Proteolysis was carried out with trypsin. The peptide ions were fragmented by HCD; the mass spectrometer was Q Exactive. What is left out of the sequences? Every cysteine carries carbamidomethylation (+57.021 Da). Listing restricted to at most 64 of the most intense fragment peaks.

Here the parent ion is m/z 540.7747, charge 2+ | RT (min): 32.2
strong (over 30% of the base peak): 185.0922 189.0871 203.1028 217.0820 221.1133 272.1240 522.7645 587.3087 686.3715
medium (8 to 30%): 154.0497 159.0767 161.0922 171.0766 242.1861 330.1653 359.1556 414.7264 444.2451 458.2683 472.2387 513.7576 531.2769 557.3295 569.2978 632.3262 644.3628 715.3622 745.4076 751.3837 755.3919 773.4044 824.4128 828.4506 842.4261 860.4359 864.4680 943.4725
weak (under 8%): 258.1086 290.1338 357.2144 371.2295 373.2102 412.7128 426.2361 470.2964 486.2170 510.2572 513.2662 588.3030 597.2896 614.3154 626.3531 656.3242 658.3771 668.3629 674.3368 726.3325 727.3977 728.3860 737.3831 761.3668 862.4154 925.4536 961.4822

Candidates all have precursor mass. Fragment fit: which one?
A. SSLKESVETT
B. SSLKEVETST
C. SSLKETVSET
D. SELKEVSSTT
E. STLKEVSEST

SELKEVSSTT, option D.

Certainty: near certain, 99%
Peak identities:
a2+	189.09
y2-H2O+	203.10
b2+	217.08
y2+	221.11
LK internal	242.19
y3-H2O+	290.13
b3+	330.17
KEV internal	357.21
ELK internal	371.23
KEVS internal	444.25
LKEV internal	470.30
b9-H2O++	472.24
b5-H2O+	569.30
b5+	587.31
a6+	658.38
b6-H2O+	668.36
b6+	686.37
a7+	745.41
y7+	751.38
b7-H2O+	755.39
b7+	773.40
b8-H2O+	842.43
b8+	860.44
y8+	864.47
b9-H2O+	943.47
b9+	961.48